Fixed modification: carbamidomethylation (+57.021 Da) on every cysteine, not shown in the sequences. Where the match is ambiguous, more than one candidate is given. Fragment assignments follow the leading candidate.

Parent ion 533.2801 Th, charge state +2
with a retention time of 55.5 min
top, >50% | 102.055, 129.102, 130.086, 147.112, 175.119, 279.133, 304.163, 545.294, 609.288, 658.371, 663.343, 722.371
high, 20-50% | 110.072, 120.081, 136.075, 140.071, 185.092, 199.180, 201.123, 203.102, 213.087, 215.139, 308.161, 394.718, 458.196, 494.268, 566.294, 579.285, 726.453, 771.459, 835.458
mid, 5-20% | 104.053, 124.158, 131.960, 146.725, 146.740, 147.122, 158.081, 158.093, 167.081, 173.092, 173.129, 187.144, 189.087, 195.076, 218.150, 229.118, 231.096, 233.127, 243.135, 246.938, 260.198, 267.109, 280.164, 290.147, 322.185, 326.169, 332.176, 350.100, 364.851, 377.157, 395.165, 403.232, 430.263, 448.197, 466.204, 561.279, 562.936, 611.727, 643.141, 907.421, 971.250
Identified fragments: {"147.112": "y_1", "260.198": "y_2", "494.268": "y_4", "609.288": "y_5", "722.371": "y_6", "835.458": "y_7", "231.096": "b_2", "129.102": "y_1-H2O", "130.086": "y_1-NH3", "430.263": "y_4-CH4SO", "545.294": "y_5-CH4SO", "658.371": "y_6-CH4SO", "771.459": "y_7-CH4SO", "213.087": "b_2-H2O", "326.169": "b_3-H2O", "102.055": "a_1", "203.102": "a_2", "350.100": "int(DM(ox)S)", "104.053": "immonium M"}
ID: ETLLDM(ox)SLK [very high]
PTMs: oxidation on M6; Mass error: +3.1 ppm; Matched intensity: 43%; Backbone bonds with an ion: 6 of 8; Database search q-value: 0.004; Protein match: Lysosomal cobalamin transporter ABCD4 (ABCD4, O14678); Position in protein: 349-357; Organism: Homo sapiens; Neutral mass: 1064.546 Da; Residues the ladder does not order: E1-T2, M6-S7

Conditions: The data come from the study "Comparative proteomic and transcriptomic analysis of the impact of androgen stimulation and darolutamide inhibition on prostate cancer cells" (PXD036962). Taxonomy: Homo sapiens. Proteins were cut into peptides with trypsin. Fragmentation by HCD; spectra measured on Q Exactive Plus.